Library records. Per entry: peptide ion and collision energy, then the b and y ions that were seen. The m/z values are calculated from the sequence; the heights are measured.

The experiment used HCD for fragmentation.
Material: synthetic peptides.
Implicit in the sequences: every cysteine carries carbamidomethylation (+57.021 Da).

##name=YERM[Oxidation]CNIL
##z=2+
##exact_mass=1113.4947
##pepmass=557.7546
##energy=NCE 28
m/z        Relative   ion
983.41     2203       b7
951.44     472        y7
870.32     9999       b6
822.40     953        y6
756.28     1345       b5
596.25     627        b4
492.21     4074       b7(2+)
449.21     444        b3
435.67     8051       b6(2+)
378.64     651        b5(2+)
293.11     972        b2
245.19     1192       y2
132.10     1368       y1

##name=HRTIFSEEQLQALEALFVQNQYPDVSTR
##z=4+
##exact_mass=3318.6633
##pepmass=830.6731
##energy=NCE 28
m/z        Relative   ion
1866.97    110        b16
1682.85    105        b14
1553.81    117        b13
1453.71    104        y12
1440.72    215        b12
1369.69    204        b11
1323.67    122        b22(2+)
1306.64    242        y11
1242.14    336        b21(2+)
1241.63    477        b10
1207.57    994        y10
1178.11    147        b20(2+)
1128.54    477        b9
1121.09    433        b19(2+)
1079.51    1911       y9
1057.06    1155       b18(2+)
1007.52    2614       b17(2+)
1000.48    696        b8
965.47     1136       y8
933.99     3842       b16(2+)
877.45     6122       b15(2+)
871.44     330        b7
841.93     3047       b14(2+)
837.41     3772       y7
828.43     221        b21(3+)
819.42     188        y14(2+)
777.41     1352       b13(2+)
742.40     152        b6
720.87     2751       b12(2+)
685.35     2184       b11(2+)
674.35     9999       y6
672.02     65         b17(3+)
655.37     296        b5
621.32     1028       b10(2+)
604.29     223        y10(2+)
585.30     235        b15(3+)
577.29     832        y5
564.78     1783       b9(2+)
561.62     246        b14(3+)
518.61     205        b13(3+)
508.30     244        b4
500.75     386        b8(2+)
480.91     172        b12(3+)
462.27     2082       y4
457.23     67         b11(3+)
436.22     164        b7(2+)
419.21     429        y7(2+)
363.20     1279       y3
337.68     1462       y6(2+)
294.17     160        b2
276.17     234        y2
175.12     447        y1

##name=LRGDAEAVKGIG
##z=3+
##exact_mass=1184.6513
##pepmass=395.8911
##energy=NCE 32
m/z        Relative   ion
812.43     773        b8
713.36     1446       b7
642.32     3779       b6
544.35     1404       y6
513.28     6415       b5
499.27     836        b10(2+)
473.31     1764       y5
442.24     9999       b4
374.24     3899       y4
270.19     506        b2
257.14     152        b5(2+)
221.62     543        b4(2+)
189.12     124        y2

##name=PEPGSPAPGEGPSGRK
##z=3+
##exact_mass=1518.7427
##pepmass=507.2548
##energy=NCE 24
m/z        Relative   ion
919.42     92         b10
884.46     393        y9
787.41     186        y8
730.38     92         y7
711.85     411        y15(2+)
647.33     9999       y14(2+)
636.30     728        b7
601.34     326        y6
598.80     291        y13(2+)
570.29     139        y12(2+)
544.32     246        y5
526.78     713        y11(2+)
468.21     230        b5
442.73     1394       y9(2+)
365.70     52         y7(2+)
324.16     41         b3
301.17     432        y6(2+)
272.66     100        y5(2+)
227.10     2966       b2
147.11     66         y1

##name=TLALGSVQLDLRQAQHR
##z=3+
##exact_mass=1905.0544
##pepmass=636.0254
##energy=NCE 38
m/z        Relative   ion
908.52     718        y7
866.48     289        b16(2+)
846.47     9594       y15(2+)
810.95     4777       y14(2+)
754.41     8124       y13(2+)
725.90     1075       y12(2+)
682.38     715        y11(2+)
639.33     1224       y5
632.85     1081       y10(2+)
568.82     337        y9(2+)
512.28     666        y8(2+)
511.27     669        y4
454.76     7626       y7(2+)
440.24     408        y3
398.22     298        y6(2+)
312.18     803        y2
286.18     3698       b3
215.14     9999       b2
175.12     8276       y1

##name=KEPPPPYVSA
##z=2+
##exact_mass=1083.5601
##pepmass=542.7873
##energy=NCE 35
m/z        Relative   ion
908.49     2268       b8
827.43     876        y8
809.42     8407       b7
730.38     735        y7
646.36     235        b6
633.32     2041       y6
549.30     2451       b5
536.27     610        y5
498.26     325        b9(2+)
454.75     417        b8(2+)
452.25     5678       b4
439.22     120        y4
405.21     635        b7(2+)
355.20     1631       b3
323.68     3276       b6(2+)
276.16     864        y3
275.16     6913       b5(2+)
258.14     981        b2
177.09     9999       y2

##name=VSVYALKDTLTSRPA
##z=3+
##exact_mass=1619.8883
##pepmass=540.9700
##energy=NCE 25
m/z        Relative   ion
761.42     9911       y14(2+)
717.90     9999       y13(2+)
668.37     7450       y12(2+)
586.84     2435       y11(2+)
531.29     172        y5
449.24     325        b4
286.18     401        b3
187.11     3496       y2